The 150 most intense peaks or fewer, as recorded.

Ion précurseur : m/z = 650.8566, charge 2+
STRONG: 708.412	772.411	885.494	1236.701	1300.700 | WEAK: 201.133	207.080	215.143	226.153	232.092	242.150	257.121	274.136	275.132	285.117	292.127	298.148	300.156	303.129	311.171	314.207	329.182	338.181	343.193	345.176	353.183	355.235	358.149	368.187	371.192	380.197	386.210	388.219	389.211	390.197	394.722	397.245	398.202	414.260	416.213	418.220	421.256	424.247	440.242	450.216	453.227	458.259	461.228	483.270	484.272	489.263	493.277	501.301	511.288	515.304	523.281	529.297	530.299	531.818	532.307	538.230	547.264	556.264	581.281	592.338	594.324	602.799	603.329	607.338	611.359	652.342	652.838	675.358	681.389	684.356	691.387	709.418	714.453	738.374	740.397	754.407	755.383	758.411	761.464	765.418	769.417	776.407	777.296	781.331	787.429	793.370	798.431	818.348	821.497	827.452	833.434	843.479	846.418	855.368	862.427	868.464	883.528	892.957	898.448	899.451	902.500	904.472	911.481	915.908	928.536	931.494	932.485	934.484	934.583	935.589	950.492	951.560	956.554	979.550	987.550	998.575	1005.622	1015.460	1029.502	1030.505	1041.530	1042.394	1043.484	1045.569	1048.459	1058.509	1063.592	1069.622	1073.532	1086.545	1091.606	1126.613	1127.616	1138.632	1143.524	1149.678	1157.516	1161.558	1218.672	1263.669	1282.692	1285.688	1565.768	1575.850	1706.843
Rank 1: SSGALLPKPQM(ox)R
Match confidence: 99%
Modified residues: oxidation on M11
Molecular formula: C55H97N17O17S
Calculated monoisotopic mass: 1299.6969 Da
Error: +1.3 ppm
Cleavages seen: 9 of 11
Protein: Cytochrome c oxidase subunit 6C (Cox6c, Q9CPQ1)
Location: 2-13
Precursor neutral mass: 1299.699 Da
Stretches of unproven order: S2-G3, M11-R12
Matched peaks:
parent: 1300.700
y6: 772.411
y6-CH4SO: 708.412
y7: 885.494
y7-CH4SO: 821.497
b5: 416.213
b6: 529.297
y4: 547.264
a6: 501.301
b4: 303.129
y8: 998.575
b6-H2O: 511.288
b5-H2O: 398.202
y6-NH3: 755.383
a5: 388.219
y9: 1069.622
y5: 675.358
y8-CH4SO: 934.583
y11-CH4SO: 1149.678
b4-H2O: 285.117
y11++: 607.338
y6-CH4SO M+1: 709.418
b6 M+1: 530.299
a4: 275.132
y5-CH4SO: 611.359
y7-NH3: 868.464
int SGAL: 329.182
y8-CH4SO M+1: 935.589
int GALL: 355.235
a10: 951.560
int GAL: 242.150
y3: 450.216
b3: 232.092
y9-CH4SO: 1005.622
b10: 979.550

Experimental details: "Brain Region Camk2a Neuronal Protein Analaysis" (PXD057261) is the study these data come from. The sample analysed here came from Mus musculus. The sample was digested using trypsin. What were the spectra measured on? timsTOF Pro.